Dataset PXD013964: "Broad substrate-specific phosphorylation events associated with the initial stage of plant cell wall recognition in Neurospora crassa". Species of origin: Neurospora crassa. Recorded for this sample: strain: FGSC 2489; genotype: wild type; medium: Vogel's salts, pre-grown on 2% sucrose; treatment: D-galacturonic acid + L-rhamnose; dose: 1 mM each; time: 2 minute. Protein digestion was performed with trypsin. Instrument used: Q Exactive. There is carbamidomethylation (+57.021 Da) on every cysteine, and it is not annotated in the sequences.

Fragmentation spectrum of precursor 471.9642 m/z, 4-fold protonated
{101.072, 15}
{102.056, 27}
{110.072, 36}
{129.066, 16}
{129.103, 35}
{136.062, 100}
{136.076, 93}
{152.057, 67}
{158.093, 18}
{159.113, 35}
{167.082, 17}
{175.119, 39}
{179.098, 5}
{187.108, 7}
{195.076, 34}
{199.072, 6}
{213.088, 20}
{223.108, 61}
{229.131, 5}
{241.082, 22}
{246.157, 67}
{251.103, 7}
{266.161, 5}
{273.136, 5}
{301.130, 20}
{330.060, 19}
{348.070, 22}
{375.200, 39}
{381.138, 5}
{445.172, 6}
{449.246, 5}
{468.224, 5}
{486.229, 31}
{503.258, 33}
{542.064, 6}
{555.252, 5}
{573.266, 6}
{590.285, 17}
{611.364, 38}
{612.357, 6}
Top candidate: EESYYHKEQTSQEAR
Confidence: 90%
Lower-ranked matches: none in contention
Molecular formula: C79H117N23O31
Error: -0.5 ppm
Bonds covered: 5 of 14
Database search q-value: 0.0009
Source protein: Tubulin-specific chaperone A (NCU03306, Q7SEN8)
Organism: Neurospora crassa
Residues the ladder does not order: E1-T10
Peak labels:
ion	m/z
Q immonium	101.072
a1	102.056
H immonium	110.072
Y immonium	136.076
y1-NH3	158.093
y1	175.119
y3-H2O²⁺	179.098
int. SY-CO	223.108
y2-NH3	229.131
b2-H2O	241.082
y2	246.157
int. SY	251.103
int. HK	266.161
int. YH-CO	273.136
int. YH	301.130
y3	375.200
y4-NH3	486.229
y4	503.258
y5-NH3	573.266
y5	590.285